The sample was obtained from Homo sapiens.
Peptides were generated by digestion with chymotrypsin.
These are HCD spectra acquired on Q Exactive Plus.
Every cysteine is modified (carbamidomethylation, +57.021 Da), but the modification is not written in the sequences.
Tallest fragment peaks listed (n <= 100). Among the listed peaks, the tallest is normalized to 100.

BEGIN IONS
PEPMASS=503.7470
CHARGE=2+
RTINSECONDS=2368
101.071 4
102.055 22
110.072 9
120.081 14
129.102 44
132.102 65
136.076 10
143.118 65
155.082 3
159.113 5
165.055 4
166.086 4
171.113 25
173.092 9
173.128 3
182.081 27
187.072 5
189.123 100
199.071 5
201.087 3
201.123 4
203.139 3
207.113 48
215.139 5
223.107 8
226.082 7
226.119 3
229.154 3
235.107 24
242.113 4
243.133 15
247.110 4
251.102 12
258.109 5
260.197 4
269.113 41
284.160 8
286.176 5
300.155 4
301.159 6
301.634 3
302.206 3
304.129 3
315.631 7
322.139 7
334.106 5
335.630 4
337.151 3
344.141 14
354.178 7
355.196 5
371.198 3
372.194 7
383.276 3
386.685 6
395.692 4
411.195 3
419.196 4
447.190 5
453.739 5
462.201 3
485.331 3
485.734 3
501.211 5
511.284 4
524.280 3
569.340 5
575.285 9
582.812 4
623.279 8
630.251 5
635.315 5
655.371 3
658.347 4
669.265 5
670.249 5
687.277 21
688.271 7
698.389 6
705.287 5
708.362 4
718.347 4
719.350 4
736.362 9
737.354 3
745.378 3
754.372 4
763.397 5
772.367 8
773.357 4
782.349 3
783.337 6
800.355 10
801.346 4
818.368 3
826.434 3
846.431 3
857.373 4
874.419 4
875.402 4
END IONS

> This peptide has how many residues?
Its length is 9 residues.

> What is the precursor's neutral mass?
Computed: 1005.479 Da. Method: (m/z − 1.00728) × 2.

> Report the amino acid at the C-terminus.
L/I, that is, leucine or isoleucine.

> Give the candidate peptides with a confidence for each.
ENKM(ox)EGIGL, 99%

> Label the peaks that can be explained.
102.055 [a1] | 132.102 [y1] | 171.113 [y2-H2O] | 189.123 [y2] | 226.082 [b2-H2O] | 300.155 [internal-EGI] | 302.206 [y3] | 315.631 [b5-H2O++] | 334.106 [internal-M(ox)EG] | 344.141 [b6-H2O++] | 354.178 [b3-H2O] | 372.194 [b3] | 447.190 [internal-M(ox)EGI] | 462.201 [internal-KM(ox)EG] | 501.211 [b4-H2O] | 630.251 [b5-H2O] | 635.315 [y6] | 687.277 [b6-H2O] | 688.271 [b6-NH3] | 705.287 [b6] | 745.378 [y7-H2O] | 754.372 [b7-CH4SO] | 763.397 [y7] | 800.355 [b7-H2O] | 801.346 [b7-NH3] | 818.368 [b7] | 857.373 [b8-H2O] | 875.402 [b8]

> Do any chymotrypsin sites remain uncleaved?
Missed cleavages: none.